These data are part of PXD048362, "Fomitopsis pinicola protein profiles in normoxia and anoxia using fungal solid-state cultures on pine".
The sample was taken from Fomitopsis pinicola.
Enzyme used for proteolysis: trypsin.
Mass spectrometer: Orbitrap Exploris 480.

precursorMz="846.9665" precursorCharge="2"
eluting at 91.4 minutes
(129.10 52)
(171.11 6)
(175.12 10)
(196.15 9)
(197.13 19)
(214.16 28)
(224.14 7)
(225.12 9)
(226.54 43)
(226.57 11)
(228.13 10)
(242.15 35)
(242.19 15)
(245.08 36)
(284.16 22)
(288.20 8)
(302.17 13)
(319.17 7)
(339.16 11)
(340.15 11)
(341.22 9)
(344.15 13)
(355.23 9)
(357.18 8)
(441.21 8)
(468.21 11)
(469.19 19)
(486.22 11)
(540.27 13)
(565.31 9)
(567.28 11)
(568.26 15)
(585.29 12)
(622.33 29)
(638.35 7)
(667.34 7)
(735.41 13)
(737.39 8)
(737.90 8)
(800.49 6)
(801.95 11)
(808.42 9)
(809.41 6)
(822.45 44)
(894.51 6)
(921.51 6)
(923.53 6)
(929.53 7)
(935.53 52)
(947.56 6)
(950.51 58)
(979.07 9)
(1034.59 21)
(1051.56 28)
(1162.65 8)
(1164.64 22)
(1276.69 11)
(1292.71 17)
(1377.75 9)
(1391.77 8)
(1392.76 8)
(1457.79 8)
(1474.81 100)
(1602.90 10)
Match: TSIVQLTPHLGEEIR
Chance of being right: 0.99
Formula: C74H125N21O24 | Precursor mass error: -1.3 ppm | Backbone bonds with an ion: 8 of 14 | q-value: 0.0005 | Specificity: one end was not made by the enzyme | Order not fixed by the main ion series: T1-I3, P8-E12
Assignments:
| m/z | ion |
|---|---|
| 175.12 | y1 |
| 284.16 | b3-H2O |
| 288.20 | y2 |
| 302.17 | b3 |
| 341.22 | internal-IVQ |
| 585.29 | y5-H2O |
| 638.35 | y11-NH3^2 |
| 950.51 | y8 |
| 1051.56 | y9 |
| 1164.64 | y10 |
| 1276.69 | b12 |
| 1292.71 | y11 |
| 1391.77 | y12 |